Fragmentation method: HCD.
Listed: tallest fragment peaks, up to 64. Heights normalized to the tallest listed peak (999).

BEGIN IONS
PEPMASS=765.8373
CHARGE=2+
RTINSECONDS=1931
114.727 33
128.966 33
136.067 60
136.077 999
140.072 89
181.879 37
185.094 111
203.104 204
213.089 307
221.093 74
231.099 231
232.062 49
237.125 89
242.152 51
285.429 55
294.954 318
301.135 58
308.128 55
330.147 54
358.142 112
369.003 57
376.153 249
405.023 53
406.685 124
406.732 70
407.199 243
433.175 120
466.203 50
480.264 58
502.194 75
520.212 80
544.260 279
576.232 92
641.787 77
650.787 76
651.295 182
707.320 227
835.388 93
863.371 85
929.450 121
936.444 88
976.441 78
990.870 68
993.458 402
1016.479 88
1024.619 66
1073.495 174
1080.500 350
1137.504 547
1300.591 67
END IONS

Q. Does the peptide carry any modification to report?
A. Yes. Modification list: oxidation on M11.

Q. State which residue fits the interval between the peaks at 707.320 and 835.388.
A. It works out to 128.068, which fits glutamine (Q) (residue mass 128.059).

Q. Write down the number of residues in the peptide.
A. It has 13 residues.

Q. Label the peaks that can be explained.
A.
- y3, 407.20
- y4, 544.26
- y5, 707.32
- y6, 835.39
- y7, 936.44
- y8, 993.46
- y9, 1080.50
- y10, 1137.50
- y11, 1300.59
- y11^2, 650.79
- b2, 231.10
- y2-H2O, 242.15
- y4-CH4SO, 480.26
- y8-CH4SO, 929.45
- y8-NH3, 976.44
- y11-H2O^2, 641.79
- b2-H2O, 213.09
- b3-H2O, 376.15
- b4-H2O, 433.18
- b5-H2O, 520.21
- a2, 203.10
- internal YG, 221.09
- internal YGS, 308.13
- Imm-Y, 136.08

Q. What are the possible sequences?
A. ETYGSGTQYHM(ox)QL
Probability: 99%
Other possibilities: -

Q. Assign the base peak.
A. mz=136.077; ion=Imm-Y; description=the immonium ion of tyrosine